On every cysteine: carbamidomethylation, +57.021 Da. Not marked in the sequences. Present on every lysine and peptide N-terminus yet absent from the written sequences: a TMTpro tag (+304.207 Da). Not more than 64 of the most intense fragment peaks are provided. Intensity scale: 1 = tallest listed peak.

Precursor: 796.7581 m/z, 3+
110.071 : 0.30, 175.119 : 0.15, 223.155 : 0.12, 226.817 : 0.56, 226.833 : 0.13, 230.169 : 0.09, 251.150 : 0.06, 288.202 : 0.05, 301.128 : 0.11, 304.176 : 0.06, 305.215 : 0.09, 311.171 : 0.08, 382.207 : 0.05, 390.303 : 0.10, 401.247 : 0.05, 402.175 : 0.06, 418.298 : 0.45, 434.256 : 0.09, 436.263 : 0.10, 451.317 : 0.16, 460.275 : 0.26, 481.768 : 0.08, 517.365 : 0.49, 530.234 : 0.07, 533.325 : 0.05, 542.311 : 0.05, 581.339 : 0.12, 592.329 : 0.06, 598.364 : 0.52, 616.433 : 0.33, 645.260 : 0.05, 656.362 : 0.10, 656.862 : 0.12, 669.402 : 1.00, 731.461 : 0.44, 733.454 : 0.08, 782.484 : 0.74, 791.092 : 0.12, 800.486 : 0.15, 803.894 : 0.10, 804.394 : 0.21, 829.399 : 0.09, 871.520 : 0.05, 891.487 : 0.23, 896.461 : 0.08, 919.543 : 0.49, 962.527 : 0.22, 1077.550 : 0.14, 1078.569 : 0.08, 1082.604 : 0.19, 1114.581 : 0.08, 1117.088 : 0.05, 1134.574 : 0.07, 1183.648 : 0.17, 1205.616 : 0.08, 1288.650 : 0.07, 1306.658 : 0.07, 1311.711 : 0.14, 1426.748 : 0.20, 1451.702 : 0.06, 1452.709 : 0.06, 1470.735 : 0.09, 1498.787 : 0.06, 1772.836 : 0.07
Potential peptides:
- IVVDCAN[Deamidated]GATYHIAPNVLR (prob. 99%)
Molecular formula: C99[13C]7H171N27[15N]2O31S
Calculated monoisotopic mass: 2387.2592 Da
Precursor error: -2.8 ppm
Intensity explained: 76%
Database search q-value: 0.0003
Order not shown by the fragments: P15-V17
Interpreted peaks: 669.402 = y6; 782.484 = y7; 598.364 = y5; 517.365 = b2; 919.543 = y8; 418.298 = b1; 731.461 = b4; 616.433 = b3; 110.071 = imm H; 460.275 = y8(2+); 891.487 = b5; 962.527 = b6; 1426.748 = y13; 1082.604 = y9; 1183.648 = y10; 175.119 = y1; 1311.711 = y12; 1077.550 = b7; 656.862 = y12(2+) M+1; 581.339 = y5-NH3; 223.155 = internal-HI-CO; 301.128 = internal-YH; 390.303 = a1; 803.894 = b12(2+); 656.362 = y12(2+); 305.215 = whole tag; 829.399 = y15(2+); 1205.616 = b9; 311.171 = internal-PNV; 1134.574 = b8; 1772.836 = y16; 1288.650 = b10-H2O; 1306.658 = b10; 251.150 = internal-HI; 1452.709 = b11-H2O M+1; 402.175 = internal-TYH; 1451.702 = b11-H2O; 592.329 = y10(2+); 288.202 = y2; 382.207 = internal-APNV

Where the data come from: The digestion used trypsin. Spectra were acquired on Orbitrap Fusion Lumos.